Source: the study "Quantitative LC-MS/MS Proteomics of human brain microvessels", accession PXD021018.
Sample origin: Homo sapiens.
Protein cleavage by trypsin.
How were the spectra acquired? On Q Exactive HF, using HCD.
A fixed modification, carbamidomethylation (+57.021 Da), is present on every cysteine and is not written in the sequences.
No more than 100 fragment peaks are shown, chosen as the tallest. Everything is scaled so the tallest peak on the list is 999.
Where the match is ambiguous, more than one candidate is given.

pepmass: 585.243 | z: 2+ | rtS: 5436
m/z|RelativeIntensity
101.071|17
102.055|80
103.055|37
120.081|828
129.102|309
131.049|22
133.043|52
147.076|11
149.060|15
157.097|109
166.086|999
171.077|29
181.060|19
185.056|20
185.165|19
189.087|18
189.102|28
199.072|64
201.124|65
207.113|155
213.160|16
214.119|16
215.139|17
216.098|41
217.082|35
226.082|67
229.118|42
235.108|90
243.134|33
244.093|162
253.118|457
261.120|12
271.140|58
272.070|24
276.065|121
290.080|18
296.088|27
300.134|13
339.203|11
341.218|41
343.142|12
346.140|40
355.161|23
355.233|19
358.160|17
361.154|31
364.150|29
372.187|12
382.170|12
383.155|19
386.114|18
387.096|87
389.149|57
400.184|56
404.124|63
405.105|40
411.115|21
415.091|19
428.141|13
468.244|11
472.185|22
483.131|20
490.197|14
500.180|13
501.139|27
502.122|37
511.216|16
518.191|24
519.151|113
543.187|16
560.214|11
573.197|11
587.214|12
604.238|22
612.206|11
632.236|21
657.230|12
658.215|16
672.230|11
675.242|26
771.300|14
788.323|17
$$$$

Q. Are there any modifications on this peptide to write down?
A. The answer is no.

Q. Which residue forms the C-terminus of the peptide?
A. F, that is, phenylalanine.

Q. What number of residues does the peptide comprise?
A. 10 residues.

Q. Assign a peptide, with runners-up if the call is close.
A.
- GVNECDIESF	confident

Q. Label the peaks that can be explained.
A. 166.09 -> y1; 253.12 -> y2; 157.10 -> b2; 271.14 -> b3; 400.18 -> b4; 560.21 -> b5; 675.24 -> b6; 788.32 -> b7; 235.11 -> y2-H2O; 364.15 -> y3-H2O; 382.17 -> b4-H2O; 383.16 -> b4-NH3; 543.19 -> b5-NH3; 657.23 -> b6-H2O; 658.22 -> b6-NH3; 771.30 -> b7-NH3; 129.10 -> a2; 372.19 -> a4; 189.09 -> internal ES-CO; 199.07 -> internal ES-H2O; 201.12 -> internal DI-CO; 214.12 -> internal VN; 215.14 -> internal IE-CO; 216.10 -> internal NE-CO; 217.08 -> internal ES; 226.08 -> internal NE-H2O; 229.12 -> internal DI; 243.13 -> internal IE; 244.09 -> internal NE; 272.07 -> internal EC-H2O; 276.07 -> internal CD; 290.08 -> internal EC; 358.16 -> internal DIE; 386.11 -> internal NEC-H2O; 387.10 -> internal ECD-H2O; 389.15 -> internal CDI; 404.12 -> internal NEC; 405.11 -> internal ECD; 518.19 -> internal ECDI; 519.15 -> internal NECD; 102.06 -> Imm-E; 120.08 -> Imm-F; 133.04 -> Imm-C(cam)

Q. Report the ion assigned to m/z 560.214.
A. The ion b5 gives the peak at m/z 560.214; it corresponds to the first 5 residues (GVNEC), charge 1+.

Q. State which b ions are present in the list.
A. b2, b3, b4, b5, b6 and b7.

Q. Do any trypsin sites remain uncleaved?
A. Count: 0.

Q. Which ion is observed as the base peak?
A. That's y1 at m/z 166.086, in other words the last residue (F), charge 1+.